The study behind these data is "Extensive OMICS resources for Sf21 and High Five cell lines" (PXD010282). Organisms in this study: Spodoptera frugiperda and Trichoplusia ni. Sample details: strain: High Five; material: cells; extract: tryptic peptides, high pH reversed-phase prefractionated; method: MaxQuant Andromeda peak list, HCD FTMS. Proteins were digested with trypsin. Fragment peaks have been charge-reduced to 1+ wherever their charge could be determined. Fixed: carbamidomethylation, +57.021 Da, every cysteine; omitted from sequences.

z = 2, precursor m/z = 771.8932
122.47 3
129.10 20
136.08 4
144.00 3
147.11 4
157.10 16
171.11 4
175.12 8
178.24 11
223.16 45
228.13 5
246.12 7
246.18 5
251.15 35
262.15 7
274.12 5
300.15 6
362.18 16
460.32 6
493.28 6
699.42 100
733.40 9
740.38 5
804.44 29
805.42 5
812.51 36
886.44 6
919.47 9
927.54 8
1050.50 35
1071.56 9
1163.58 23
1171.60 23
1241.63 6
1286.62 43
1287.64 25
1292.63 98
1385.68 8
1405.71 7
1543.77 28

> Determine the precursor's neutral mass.
First m/z − 1.00728, then × 2: 1541.772 Da.

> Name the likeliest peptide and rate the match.
#1 HIELMN[+0.9840]ASPIGGFR [0.98]

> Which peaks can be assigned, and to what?
1292.63 (y12) | 223.16 (a2) | 251.15 (b2) | 1050.50 (y10) | 804.44 (y8) | 1163.58 (y11) | 362.18 (b3-H2O) | 919.47 (y9) | 733.40 (y7) | 175.12 (y1) | 1405.71 (y13) | 493.28 (b4) | 228.13 (internal IGG) | 171.11 (internal IG)